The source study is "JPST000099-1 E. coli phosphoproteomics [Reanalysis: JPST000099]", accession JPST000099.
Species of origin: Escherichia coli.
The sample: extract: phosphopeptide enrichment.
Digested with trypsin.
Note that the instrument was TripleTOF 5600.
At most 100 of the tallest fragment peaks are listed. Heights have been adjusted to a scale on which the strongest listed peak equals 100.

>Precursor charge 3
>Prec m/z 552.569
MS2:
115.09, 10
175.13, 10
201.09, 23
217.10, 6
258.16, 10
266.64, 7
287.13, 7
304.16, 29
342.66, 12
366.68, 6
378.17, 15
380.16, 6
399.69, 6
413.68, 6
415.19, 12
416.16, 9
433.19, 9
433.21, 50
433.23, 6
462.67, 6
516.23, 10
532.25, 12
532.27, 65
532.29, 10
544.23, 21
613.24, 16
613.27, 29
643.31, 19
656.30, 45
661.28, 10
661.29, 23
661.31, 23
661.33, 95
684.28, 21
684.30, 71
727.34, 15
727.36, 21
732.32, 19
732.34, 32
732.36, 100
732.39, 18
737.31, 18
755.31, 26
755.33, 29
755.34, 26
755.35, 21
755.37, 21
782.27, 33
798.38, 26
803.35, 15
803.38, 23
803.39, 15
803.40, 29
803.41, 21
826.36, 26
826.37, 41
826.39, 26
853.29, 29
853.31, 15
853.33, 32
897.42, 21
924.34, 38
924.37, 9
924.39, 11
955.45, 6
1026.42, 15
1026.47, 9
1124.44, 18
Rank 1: REEES[Phospho]AAAAEVEER
Est. probability: 99%
Molecular formula: C62H103N20O31P; Theoretical neutral mass: 1654.6836 Da; Intensity explained: 39%; Backbone bonds with an ion: 9 of 13; Protein's organism: Escherichia coli
Labelled peaks:
  217.10 y3^2
  258.16 a2
  266.64 y4^2
  287.13 y2-NH3
  304.16 y2
  342.66 b6-H3PO4^2
  366.68 y6^2
  378.17 b7-H3PO4^2
  415.19 b3
  433.21 y3
  532.27 y4
  544.23 b4
  643.31 y5-H2O
  661.31 y5
  684.30 b6-H3PO4
  732.34 y6
  755.33 b7-H3PO4
  782.27 b6
  803.39 y7
  826.37 b8-H3PO4
  853.31 b7
  897.42 b9-H3PO4
  924.34 b8
  1124.44 b10